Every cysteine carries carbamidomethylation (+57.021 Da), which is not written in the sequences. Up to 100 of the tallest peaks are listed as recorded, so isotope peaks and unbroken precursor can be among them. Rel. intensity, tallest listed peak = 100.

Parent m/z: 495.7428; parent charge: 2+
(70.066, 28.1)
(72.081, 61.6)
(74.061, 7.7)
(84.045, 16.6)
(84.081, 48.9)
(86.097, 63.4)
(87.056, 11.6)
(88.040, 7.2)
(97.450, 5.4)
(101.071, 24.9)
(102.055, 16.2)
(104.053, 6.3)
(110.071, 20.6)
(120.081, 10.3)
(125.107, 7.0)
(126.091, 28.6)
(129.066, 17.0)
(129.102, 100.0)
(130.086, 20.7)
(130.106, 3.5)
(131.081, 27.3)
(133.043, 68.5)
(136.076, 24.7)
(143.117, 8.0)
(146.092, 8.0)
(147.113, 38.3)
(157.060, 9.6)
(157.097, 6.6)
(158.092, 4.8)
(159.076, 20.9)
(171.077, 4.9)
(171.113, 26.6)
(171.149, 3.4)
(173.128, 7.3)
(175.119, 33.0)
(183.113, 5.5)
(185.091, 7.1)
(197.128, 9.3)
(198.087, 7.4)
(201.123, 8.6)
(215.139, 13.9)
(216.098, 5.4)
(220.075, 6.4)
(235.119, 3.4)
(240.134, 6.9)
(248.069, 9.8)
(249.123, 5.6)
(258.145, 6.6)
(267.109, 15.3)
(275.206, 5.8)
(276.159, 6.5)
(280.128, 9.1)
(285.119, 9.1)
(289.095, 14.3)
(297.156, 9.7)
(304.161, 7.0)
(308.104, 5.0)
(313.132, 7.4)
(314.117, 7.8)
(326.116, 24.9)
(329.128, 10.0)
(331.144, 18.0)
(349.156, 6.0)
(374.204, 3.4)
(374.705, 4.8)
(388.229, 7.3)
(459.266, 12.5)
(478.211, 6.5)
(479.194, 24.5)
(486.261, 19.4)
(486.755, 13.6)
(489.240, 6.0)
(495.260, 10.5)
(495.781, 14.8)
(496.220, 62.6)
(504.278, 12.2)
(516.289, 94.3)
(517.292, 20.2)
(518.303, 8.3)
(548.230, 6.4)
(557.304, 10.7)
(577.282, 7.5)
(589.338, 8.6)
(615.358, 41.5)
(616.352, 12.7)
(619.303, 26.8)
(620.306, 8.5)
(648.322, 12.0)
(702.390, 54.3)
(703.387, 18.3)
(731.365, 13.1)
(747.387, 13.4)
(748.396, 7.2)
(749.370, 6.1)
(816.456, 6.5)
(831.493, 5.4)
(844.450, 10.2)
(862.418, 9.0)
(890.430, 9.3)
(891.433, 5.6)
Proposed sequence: GACSVGANVR
Probability correct: 0.99
Precursor error: -0.2 ppm; Explained intensity: 30%; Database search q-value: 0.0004; Source protein: Tubulin-specific chaperone D (Tbcd, Q8BYA0); Location: 457-466; Residues whose order the peaks leave open: G1-A2, N8-V9
Labelled peaks: 72.081 immonium V, 87.056 immonium N, 101.071 a2, 129.066 b2, 133.043 immonium C(cam), 158.092 y1-NH3, 175.119 y1, 289.095 b3, 388.229 y3, 459.266 y4, 516.289 y5, 517.292 y5 M+1, 615.358 y6, 702.390 y7, 703.387 y7 M+1, 862.418 y8

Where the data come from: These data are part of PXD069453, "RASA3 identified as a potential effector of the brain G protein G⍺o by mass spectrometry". Sample source (organism): Mus musculus. Recorded for this sample: material: whole brain lysate immunoprecipitate; treatment: anti-Gαo IP, GDP; dose: 100 µM nucleotide; extract: gel plug in-gel tryptic digest. The sample was digested using trypsin. Note that the instrument was Q Exactive Plus.